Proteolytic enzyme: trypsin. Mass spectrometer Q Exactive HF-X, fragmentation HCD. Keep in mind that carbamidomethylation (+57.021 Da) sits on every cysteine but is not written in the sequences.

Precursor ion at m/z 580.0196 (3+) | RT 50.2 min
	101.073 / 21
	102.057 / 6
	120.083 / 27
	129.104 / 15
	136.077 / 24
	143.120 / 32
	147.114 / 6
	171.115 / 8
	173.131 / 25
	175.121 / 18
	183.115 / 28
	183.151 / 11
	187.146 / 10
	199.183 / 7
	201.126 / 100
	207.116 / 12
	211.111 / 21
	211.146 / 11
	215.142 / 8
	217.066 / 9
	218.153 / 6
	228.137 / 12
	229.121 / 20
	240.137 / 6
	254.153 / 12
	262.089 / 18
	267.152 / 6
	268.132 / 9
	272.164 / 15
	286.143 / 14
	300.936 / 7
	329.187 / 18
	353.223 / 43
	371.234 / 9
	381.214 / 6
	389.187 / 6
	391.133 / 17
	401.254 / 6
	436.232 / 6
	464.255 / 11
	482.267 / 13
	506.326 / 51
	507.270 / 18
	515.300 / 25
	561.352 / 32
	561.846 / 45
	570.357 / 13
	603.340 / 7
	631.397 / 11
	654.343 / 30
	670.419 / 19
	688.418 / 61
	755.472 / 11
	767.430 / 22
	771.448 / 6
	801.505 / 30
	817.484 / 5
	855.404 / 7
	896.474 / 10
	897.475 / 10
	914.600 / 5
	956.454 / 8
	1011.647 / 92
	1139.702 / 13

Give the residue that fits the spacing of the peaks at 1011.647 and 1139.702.
The spacing comes out at 128.055. That corresponds to glutamine (Q), residue mass 128.059.

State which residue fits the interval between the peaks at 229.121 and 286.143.
The two peaks differ by 57.022; this matches glycine (G), residue mass 57.021.

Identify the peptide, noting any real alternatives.
EVGITVQPLIGGASIKR, near certain

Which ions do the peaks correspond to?
m/z 101.073: imm. Q
m/z 102.057: a1
m/z 143.120: int GI-CO
m/z 171.115: int GI
m/z 175.121: y1
m/z 183.151: int PL-CO
m/z 187.146: int IT-CO
m/z 201.126: a2
m/z 211.111: b2-H2O
m/z 211.146: int PL
m/z 215.142: int IT
m/z 228.137: int VQ
m/z 229.121: b2
m/z 254.153: int GIT-H2O
m/z 268.132: b3-H2O
m/z 272.164: int GIT
m/z 286.143: b3
m/z 329.187: int TVQ
m/z 371.234: int VGIT
m/z 381.214: b4-H2O
m/z 401.254: y8++
m/z 482.267: b5-H2O
m/z 506.326: y10++
m/z 561.352: y11-H2O++
m/z 561.846: y11-NH3++
m/z 570.357: y11++
m/z 631.397: y6
m/z 670.419: y13++
m/z 688.418: y7
m/z 755.472: y15++
m/z 801.505: y8
m/z 914.600: y9
m/z 1011.647: y10
m/z 1139.702: y11
Likely interfering peptide: M[Oxidation]NELFANFR (2+, m/z 579.28): b2 262.089, b3 391.133, y5 654.343, y6 767.430, y7 896.474